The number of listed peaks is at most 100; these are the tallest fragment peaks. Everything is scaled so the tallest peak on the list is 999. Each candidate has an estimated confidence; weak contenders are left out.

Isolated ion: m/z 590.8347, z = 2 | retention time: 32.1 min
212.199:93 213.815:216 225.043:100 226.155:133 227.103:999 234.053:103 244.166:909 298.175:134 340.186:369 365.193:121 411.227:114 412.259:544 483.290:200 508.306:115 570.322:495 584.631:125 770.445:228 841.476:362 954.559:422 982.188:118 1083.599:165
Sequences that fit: {"PELAK(lac)SAPAPK": "90%"}
Chemical formula: C53H89N13O17
Share of listed intensity explained: 84%
Bond coverage: 8 of 10
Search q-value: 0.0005
Protein match: Histone H2B type 1-L (H2BC13, Q99880)
Order taken from the database: P8-A9, P10-K11
Annotation:
226.155  y2-H2O
227.103  b2
244.166  y2
298.175  y3-NH3
340.186  b3
411.227  b4
412.259  y4
483.290  y5
570.322  y6
770.445  y7
841.476  y8
954.559  y9
1083.599  y10

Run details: The sample was prepared from Homo sapiens. Recorded for this sample: strain: HepG2; material: cells; health: hepatoblastoma; genotype: wild type; extract: lysine lactylation peptide enrichment (pan anti-Kla). The digestion used trypsin. Spectra were recorded on Q Exactive HF using HCD fragmentation.